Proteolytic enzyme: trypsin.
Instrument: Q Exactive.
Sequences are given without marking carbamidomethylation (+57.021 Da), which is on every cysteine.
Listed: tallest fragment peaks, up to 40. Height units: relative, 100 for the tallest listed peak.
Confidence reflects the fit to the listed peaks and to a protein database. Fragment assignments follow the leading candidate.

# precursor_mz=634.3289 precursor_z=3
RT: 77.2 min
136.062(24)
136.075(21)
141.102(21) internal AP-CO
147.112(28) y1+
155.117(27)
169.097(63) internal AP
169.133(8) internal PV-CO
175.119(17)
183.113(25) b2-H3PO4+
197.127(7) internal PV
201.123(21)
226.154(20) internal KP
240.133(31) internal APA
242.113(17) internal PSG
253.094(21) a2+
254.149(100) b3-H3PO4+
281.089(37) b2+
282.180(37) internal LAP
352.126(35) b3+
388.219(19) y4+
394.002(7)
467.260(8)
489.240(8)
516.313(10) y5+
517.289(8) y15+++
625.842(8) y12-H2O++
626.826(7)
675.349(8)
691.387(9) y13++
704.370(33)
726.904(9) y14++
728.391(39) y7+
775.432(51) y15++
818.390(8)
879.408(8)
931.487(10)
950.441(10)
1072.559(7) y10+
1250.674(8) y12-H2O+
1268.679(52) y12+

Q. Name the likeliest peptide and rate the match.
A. S(ph)LAPALPVESKPDKPSGK (confidence 99%)